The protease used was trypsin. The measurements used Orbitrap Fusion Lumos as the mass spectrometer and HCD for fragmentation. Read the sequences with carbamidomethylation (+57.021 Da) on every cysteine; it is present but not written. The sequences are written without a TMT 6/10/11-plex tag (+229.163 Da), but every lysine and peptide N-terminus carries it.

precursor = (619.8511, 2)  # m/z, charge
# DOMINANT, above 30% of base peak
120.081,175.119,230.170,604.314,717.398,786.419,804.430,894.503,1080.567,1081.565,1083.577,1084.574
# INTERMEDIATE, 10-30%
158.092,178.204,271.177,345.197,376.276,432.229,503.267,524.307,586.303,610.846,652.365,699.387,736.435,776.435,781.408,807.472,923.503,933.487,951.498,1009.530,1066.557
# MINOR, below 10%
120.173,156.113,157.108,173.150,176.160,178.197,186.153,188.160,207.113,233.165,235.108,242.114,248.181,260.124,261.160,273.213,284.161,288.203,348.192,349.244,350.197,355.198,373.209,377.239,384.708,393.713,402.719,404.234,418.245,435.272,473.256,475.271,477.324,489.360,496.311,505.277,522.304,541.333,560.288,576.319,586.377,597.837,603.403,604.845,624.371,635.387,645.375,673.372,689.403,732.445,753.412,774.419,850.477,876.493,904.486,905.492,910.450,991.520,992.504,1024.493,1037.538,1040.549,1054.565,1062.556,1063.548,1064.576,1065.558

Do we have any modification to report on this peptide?
None.

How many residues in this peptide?
It has 9 residues.

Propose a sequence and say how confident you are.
{"DSATLSFLR": 0.99}

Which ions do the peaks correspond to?
120.081 → Imm-F
157.108 → y1-H2O
158.092 → y1-NH3
175.119 → y1
207.113 → internal SF-CO
230.170 → intact tag
233.165 → internal FL-CO
235.108 → internal SF
242.114 → internal SAT-H2O
260.124 → internal SAT
261.160 → internal FL
271.177 → y2-NH3
288.203 → y2
345.197 → b1
348.192 → internal LSF
373.209 → internal SATL
418.245 → y3-NH3
432.229 → b2
435.272 → y3
475.271 → a3
503.267 → b3
505.277 → y4-NH3
522.304 → y4
576.319 → a4
586.303 → b4-H2O
604.314 → b4
610.846 → parent-H2O 2+
635.387 → y5
689.403 → a5
699.387 → b5-H2O
717.398 → b5
736.435 → y6
776.435 → a6
786.419 → b6-H2O
804.430 → b6
807.472 → y7
876.493 → y8-H2O
894.503 → y8
923.503 → a7
933.487 → b7-H2O
951.498 → b7
1064.576 → b8
Probable co-eluting peptide: FFQEENTENLK (3+), giving y1 376.276, y2 489.360, b2 524.307, y3 603.403, b3 652.365, y4 732.445, b4 781.408, b5 910.450, b6 1024.493